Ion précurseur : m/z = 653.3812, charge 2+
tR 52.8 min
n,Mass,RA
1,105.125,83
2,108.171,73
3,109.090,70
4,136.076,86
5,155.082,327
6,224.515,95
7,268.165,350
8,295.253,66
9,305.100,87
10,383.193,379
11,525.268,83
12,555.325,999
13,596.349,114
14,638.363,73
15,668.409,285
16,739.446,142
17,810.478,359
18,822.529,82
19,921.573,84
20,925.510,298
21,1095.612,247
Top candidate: IPGLDAALPPVSR
Confidence in the match: almost certain
Mods: none; Formula: C59H100N16O17; Monoisotopic mass: 1304.7452 Da; Precursor error: +2.0 ppm; Explained intensity: 79%; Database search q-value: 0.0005; Measured neutral mass: 1304.748 Da; Order not fixed by the main ion series: I1-P2, P9-R13
What each peak is:
155.082  int(PG)
268.165  b3
383.193  int(PGLD)
525.268  int(PGLDAA)
555.325  y5
668.409  y6
739.446  y7
810.478  y8
925.510  y9
1095.612  y11

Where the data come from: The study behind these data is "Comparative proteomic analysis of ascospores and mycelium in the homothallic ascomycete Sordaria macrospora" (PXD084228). The sample originates from Sordaria macrospora. Conditions of this sample: genotype: wild type; medium: SWG medium. The proteins had been digested by trypsin. Mass spectrometer: Q Exactive HF. Fragmentation method: HCD.